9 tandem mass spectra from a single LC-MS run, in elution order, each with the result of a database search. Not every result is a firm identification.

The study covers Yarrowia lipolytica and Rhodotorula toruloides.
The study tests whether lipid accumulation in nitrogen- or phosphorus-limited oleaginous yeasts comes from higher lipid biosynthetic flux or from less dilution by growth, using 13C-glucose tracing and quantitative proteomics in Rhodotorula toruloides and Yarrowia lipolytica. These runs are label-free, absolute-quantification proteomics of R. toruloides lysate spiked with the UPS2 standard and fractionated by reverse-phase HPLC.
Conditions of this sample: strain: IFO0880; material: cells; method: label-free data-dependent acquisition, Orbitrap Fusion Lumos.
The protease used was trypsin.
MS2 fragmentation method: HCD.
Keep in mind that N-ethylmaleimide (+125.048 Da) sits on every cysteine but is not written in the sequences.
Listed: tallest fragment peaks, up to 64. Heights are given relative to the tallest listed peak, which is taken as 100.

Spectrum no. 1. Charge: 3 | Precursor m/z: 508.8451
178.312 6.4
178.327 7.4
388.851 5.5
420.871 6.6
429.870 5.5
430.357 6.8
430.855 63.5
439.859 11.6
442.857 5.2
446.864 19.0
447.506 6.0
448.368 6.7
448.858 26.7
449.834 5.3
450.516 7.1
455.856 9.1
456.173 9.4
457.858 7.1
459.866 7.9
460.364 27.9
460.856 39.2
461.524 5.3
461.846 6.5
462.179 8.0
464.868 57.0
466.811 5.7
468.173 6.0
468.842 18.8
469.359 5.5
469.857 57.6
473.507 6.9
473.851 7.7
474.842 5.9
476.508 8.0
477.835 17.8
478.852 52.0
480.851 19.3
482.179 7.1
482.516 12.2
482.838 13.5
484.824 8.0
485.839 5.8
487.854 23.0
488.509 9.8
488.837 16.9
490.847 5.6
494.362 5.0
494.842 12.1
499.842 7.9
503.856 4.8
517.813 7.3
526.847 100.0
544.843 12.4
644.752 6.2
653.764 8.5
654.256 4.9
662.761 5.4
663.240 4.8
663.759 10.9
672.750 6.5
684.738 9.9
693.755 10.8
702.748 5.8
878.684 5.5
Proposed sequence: no reliable match
Precursor neutral mass: 1523.513 Da

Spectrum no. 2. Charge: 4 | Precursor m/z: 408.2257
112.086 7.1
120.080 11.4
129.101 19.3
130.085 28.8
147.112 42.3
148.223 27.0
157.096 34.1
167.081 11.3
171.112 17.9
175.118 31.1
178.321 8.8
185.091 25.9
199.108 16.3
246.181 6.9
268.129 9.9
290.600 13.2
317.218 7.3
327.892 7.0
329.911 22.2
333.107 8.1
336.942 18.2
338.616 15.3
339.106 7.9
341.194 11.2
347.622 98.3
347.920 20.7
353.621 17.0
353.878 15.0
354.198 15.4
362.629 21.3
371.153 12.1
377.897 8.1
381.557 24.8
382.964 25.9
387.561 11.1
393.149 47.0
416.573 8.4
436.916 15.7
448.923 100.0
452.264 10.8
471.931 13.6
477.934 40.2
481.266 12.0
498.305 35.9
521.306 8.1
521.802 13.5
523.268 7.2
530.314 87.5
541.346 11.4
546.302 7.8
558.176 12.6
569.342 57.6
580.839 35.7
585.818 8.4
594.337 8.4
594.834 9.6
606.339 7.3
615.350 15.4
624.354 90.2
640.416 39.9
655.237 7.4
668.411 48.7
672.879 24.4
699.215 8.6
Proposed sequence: TPSPSTPSRPPPPRR
ID confidence: 90%
PTMs: none; Intensity explained: 40%; Precursor neutral mass: 1628.874 Da
Fragment annotation: {"imm R-17": 112.086, "a2": 171.112, "y1": 175.118, "b2": 199.108, "b3-18": 268.129, "y12(4+)": 336.942, "internal PSR": 341.194, "y9(3+)": 353.878, "y14(4+)": 382.964, "y10(3+)": 387.561, "y11(3+)": 416.573, "y12(3+)": 448.923, "y13(3+)": 477.934, "y9-18(2+)": 521.306, "y9-17(2+)": 521.802, "y9(2+)": 530.314, "y10(2+)": 580.839, "y11-18(2+)": 615.350, "y11(2+)": 624.354, "y12(2+)": 672.879}

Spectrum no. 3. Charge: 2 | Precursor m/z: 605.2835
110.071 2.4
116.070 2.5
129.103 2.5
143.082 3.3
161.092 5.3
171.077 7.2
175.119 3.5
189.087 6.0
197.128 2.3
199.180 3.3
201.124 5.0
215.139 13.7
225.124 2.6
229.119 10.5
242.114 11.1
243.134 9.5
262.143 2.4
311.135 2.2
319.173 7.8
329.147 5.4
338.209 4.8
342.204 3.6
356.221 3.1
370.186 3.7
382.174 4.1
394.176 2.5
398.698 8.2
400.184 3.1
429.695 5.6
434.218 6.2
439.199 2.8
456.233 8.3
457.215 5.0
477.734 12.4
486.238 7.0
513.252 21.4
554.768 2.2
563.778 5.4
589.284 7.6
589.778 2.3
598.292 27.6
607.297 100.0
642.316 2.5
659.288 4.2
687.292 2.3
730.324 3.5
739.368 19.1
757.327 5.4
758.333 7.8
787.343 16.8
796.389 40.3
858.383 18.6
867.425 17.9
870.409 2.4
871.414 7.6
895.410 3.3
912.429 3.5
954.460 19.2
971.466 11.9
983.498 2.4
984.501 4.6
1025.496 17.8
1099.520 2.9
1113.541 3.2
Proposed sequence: unidentified
Precursor neutral mass: 1208.552 Da

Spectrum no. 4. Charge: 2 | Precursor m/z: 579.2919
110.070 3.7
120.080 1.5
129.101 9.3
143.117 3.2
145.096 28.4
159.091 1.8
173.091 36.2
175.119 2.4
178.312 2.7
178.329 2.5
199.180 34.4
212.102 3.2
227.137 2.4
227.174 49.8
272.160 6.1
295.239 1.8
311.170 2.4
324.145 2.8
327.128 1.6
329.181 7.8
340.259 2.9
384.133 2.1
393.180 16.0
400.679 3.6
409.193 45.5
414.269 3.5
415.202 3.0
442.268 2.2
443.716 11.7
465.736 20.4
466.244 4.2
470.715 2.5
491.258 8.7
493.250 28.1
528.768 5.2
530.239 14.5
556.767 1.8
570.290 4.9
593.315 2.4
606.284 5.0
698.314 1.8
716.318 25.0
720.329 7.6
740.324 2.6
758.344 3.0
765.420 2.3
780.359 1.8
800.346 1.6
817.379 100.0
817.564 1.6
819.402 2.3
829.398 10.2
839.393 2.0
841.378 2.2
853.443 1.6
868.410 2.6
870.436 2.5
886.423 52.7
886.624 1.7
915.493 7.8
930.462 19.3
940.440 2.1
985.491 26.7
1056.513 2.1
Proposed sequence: none found
Precursor neutral mass: 1156.569 Da

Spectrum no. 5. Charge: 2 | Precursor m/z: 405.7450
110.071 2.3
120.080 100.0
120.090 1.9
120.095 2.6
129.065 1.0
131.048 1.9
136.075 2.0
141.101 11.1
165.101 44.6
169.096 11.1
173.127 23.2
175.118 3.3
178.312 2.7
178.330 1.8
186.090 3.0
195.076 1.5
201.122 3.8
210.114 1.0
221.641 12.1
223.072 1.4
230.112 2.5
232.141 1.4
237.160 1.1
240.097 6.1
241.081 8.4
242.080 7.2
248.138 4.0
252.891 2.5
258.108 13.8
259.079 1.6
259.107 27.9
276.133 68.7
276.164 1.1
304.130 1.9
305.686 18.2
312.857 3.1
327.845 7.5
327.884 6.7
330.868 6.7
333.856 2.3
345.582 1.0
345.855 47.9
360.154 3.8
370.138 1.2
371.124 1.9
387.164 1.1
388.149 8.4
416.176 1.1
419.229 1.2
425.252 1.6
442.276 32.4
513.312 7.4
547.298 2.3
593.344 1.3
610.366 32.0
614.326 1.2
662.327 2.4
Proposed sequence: SLPAPLGR
ID confidence: 65%
Precursor neutral mass: 809.475 Da
Fragment annotation: {"a2": 173.127, "y1": 175.118, "b2": 201.122, "y4(2+)": 221.641, "y2": 232.141, "y6(2+)": 305.686, "y4-17": 425.252, "y4": 442.276, "y5": 513.312, "y6-17": 593.344, "y6": 610.366}

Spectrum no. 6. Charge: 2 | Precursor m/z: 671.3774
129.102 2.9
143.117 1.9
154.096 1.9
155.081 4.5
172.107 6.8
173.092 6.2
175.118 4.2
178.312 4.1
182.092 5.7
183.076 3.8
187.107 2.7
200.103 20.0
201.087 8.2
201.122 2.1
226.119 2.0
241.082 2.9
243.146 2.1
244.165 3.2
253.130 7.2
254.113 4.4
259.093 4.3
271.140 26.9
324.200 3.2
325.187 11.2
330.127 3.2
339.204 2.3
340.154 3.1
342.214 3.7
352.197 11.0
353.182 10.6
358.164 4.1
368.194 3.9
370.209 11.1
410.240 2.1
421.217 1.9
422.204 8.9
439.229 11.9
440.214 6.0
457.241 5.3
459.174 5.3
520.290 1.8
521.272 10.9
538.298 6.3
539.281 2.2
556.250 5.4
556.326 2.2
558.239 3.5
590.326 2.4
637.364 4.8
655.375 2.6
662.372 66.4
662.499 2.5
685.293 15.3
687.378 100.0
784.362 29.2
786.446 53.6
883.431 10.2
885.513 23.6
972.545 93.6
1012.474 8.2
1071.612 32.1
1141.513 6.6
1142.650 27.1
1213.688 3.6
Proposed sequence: AQAVLKEQLDAR
ID confidence: 55%
Also possible: QAAVLKEQLDAR (prob. 5%)
The order of two neighbouring residues is in doubt.
Precursor neutral mass: 1340.740 Da
Fragment annotation (first sequence): {"a2": 172.107, "y1": 175.118, "b2-18": 182.092, "b2-17": 183.076, "b2": 200.103, "a3": 243.146, "b3-18": 253.130, "b3-17": 254.113, "b3": 271.140, "a4": 342.214, "b4-18": 352.197, "b4-17": 353.182, "b4": 370.209, "y4-17": 457.241, "prec-18(2+)": 662.372, "y8": 972.545, "y9": 1071.612, "y10": 1142.650}

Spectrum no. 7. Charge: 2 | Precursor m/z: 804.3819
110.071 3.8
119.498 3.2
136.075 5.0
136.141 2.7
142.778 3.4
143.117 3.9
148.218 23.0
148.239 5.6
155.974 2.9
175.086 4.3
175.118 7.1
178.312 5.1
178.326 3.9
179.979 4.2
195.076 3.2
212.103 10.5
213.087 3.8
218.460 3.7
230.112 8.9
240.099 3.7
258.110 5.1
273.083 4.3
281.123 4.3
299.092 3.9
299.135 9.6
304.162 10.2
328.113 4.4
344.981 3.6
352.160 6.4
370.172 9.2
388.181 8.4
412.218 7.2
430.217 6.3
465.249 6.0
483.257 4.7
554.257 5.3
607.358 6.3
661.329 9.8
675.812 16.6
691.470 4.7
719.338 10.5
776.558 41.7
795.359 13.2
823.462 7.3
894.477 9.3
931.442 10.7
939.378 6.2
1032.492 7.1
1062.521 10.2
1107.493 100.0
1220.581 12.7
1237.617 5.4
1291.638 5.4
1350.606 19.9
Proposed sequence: ASASALPAYDELDER
ID confidence: 90%
PTMs: none; Intensity explained: 39%; Precursor neutral mass: 1606.749 Da
Fragment annotation: {"imm Y": 136.075, "y1": 175.118, "b3-18": 212.103, "b3": 230.112, "b4-18": 299.135, "y2": 304.162, "b5-18": 370.172, "b5": 388.181, "b6-18": 483.257, "y9(2+)": 554.257, "y9": 1107.493, "y10": 1220.581, "y11": 1291.638}

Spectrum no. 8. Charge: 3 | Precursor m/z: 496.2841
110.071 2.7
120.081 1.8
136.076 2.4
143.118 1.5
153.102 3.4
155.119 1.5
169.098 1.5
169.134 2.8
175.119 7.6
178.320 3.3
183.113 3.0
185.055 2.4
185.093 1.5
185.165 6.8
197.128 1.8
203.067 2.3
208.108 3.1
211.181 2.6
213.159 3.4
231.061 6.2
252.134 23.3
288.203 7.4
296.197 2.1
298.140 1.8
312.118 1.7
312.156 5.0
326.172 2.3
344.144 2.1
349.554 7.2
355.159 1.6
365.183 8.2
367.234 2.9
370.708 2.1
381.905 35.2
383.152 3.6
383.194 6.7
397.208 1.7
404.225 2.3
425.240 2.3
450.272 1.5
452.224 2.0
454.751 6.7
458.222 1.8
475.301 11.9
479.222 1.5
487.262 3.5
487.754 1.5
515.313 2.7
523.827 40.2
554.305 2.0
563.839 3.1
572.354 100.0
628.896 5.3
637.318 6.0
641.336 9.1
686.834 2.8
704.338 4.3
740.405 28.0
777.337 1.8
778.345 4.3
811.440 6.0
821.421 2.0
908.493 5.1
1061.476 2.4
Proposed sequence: DDLPPPPRPLTLR
ID confidence: 90%
PTMs: none; Intensity explained: 52%; Precursor neutral mass: 1485.830 Da
Fragment annotation: {"y1": 175.119, "a2": 203.067, "b2": 231.061, "y2": 288.203, "internal DLP": 326.172, "b3": 344.144, "y10(3+)": 381.905, "y8(2+)": 475.301, "y9-17(2+)": 515.313, "y9(2+)": 523.827, "y10-17(2+)": 563.839, "y10(2+)": 572.354, "y11(2+)": 628.896}

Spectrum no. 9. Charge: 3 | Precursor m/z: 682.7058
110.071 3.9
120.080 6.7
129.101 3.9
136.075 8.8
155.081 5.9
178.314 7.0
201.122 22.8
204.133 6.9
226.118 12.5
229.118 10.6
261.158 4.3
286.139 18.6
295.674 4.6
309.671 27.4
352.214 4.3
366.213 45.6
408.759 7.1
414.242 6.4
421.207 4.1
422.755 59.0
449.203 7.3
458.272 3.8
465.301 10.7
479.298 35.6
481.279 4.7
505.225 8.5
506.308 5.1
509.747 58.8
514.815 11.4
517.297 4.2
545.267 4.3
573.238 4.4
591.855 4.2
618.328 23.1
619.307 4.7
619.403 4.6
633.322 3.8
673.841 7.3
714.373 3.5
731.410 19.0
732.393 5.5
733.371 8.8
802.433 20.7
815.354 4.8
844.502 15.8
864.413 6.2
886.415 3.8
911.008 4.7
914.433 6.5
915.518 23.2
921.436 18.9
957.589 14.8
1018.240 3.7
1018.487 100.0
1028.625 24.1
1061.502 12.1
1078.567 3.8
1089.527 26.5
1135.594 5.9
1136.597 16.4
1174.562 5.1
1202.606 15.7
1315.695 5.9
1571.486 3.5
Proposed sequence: not identified
Precursor neutral mass: 2045.096 Da